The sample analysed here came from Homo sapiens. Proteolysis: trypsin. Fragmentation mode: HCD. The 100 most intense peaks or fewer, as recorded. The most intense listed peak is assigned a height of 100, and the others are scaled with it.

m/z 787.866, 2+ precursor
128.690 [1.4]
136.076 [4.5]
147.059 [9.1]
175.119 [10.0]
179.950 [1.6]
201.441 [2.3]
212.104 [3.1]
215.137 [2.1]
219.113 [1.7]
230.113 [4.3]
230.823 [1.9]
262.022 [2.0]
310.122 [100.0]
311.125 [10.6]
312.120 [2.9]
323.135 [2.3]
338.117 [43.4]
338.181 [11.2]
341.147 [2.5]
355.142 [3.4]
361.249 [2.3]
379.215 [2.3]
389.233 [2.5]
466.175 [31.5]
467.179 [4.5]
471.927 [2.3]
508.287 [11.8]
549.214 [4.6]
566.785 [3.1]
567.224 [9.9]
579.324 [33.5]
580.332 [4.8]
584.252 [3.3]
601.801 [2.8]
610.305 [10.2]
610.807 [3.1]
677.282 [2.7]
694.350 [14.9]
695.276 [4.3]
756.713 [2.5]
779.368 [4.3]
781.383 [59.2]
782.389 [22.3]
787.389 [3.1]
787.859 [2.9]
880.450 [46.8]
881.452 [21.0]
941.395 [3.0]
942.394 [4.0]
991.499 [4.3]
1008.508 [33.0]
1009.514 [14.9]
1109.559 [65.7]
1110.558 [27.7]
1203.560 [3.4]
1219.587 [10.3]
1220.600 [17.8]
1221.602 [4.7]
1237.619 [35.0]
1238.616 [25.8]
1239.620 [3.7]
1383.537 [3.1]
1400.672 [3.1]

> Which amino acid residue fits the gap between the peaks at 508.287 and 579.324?
Observed difference: 71.037. Matching residue: alanine (A). Residue mass: 71.037.

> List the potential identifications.
(+43.01)-MYQTQVSDAGLYR
P(correct): 0.99

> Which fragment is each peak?
310.122 a(2), 1109.559 y(10), 781.383 y(7), 880.450 y(8), 338.117 b(2), 1237.619 y(11), 579.324 y(5), 1008.508 y(9), 466.175 b(3), 1110.558 y(10) 13C, 1238.616 y(11) 13C, 782.389 y(7) 13C, 881.452 y(8) 13C, 694.350 y(6), 1009.514 y(9) 13C, 508.287 y(4), 338.181 y(2), 311.125 a(2) 13C, 610.305 y(11)-18^2, 175.119 y(1), 567.224 b(4), 147.059 a(1), 580.332 y(5) 13C, 549.214 b(4)-18, 467.179 b(3) 13C, 136.076 immonium Y, 230.113 int(QT), 695.276 b(5), 1239.620 y(11) 13C2, 610.807 y(11)-18^2 13C, 1400.672 y(12), 212.104 int(QT-18)

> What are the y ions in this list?
y1, y2, y4, y5, y6, y7, y8, y9, y10, y11 and y12.